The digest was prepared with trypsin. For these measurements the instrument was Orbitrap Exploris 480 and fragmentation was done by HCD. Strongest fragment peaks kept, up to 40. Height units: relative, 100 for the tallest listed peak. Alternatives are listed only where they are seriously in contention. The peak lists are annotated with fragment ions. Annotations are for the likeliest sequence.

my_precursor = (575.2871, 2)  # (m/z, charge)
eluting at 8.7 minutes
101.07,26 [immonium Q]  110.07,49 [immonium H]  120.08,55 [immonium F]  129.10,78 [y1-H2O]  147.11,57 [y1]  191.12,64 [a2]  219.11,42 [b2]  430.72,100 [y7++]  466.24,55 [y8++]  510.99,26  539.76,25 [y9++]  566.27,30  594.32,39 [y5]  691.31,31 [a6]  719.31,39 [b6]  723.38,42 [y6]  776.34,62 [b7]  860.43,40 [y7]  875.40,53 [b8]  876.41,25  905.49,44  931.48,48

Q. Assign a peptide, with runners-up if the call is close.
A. AFAHEYGVQK
Chance of being right: 0.99

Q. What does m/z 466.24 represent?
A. The peak at m/z 466.24 is assigned to y8++, which represents the last 8 residues (AHEYGVQK), charge 2+.